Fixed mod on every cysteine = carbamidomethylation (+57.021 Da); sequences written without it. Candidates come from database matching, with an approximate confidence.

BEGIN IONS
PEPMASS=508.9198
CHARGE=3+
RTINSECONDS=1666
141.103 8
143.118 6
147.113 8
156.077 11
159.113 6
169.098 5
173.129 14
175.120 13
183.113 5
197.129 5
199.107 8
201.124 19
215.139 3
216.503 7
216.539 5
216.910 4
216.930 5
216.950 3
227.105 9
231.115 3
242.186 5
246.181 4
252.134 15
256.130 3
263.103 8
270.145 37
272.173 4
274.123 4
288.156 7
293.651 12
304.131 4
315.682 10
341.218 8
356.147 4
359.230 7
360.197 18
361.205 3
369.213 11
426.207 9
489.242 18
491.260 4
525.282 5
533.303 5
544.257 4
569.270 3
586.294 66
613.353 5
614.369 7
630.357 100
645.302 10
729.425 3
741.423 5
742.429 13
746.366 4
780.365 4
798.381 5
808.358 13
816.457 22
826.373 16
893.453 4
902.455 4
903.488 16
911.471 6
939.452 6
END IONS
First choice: EFERTYIPEGQR
Estimated confidence: strong
Modified residues: none
Explained intensity: 27%
Cleavages seen: 5 of 11
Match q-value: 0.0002
Residues whose order the peaks leave open: E1-Y6, G10-Q11
Explained peaks:
y1	175.120
y5++	293.651
y3	360.197
y4	489.242
b4-H2O	544.257
y5-NH3	569.270
y5	586.294
b5-H2O	645.302
a6	798.381
b6-H2O	808.358
b6	826.373
b7	939.452

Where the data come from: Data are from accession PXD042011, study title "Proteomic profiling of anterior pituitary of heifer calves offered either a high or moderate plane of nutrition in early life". The sample under study is from Bos taurus. Conditions of this sample: material: anterior pituitary; time: 21 weeks of age. The protease used was trypsin. The spectra come from Q Exactive HF, and fragmentation was by HCD.